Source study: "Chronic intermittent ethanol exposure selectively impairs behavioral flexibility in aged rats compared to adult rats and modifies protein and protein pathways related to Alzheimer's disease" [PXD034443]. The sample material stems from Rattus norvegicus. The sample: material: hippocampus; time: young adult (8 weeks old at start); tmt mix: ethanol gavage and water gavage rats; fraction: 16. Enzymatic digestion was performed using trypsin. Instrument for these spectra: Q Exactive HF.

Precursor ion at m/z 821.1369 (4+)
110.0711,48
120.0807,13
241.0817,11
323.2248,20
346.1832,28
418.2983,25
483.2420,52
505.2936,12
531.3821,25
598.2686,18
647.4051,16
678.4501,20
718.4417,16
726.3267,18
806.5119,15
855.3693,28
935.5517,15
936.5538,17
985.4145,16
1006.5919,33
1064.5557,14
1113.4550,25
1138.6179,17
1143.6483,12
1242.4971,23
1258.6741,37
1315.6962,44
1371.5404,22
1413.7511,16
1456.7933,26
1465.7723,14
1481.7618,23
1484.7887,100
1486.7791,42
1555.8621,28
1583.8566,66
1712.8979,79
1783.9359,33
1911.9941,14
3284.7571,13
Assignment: [+304.2071]-LLFQEAHN[+0.9840]GPAVEAQEEEEEQDHGGGR (almost certain)
Modifications: a TMTpro tag on the N-terminus and deamidation on N8
Chemical formula: C132[13C]7H210N38[15N]2O52
Share of listed intensity explained: 49%
Protein match: Serine/threonine-protein kinase TAO1 (Taok1, O88664)
Precursor neutral mass: 3280.518 Da
Residues the ladder does not order: P10-Q15, G24-R27
Fragment ions:
110.0711,48 immonium H
120.0807,13 immonium F
241.0817,11 n/a
323.2248,20 n/a
346.1832,28 y4
418.2983,25 b1
483.2420,52 y5
505.2936,12 n/a
531.3821,25 b2
598.2686,18 y6
647.4051,16 n/a
678.4501,20 b3
718.4417,16 n/a
726.3267,18 y7
806.5119,15 b4
855.3693,28 y8
935.5517,15 b5
936.5538,17 b5 M+1
985.4145,16 n/a
1006.5919,33 b6
1064.5557,14 n/a
1113.4550,25 y10
1138.6179,17 n/a
1143.6483,12 b7
1242.4971,23 y11
1258.6741,37 b8
1315.6962,44 b9
1371.5404,22 y12
1413.7511,16 n/a
1456.7933,26 n/a
1465.7723,14 b11-H2O
1481.7618,23 n/a
1484.7887,100 n/a
1486.7791,42 n/a
1555.8621,28 n/a
1583.8566,66 n/a
1712.8979,79 n/a
1783.9359,33 n/a
1911.9941,14 n/a
3284.7571,13 n/a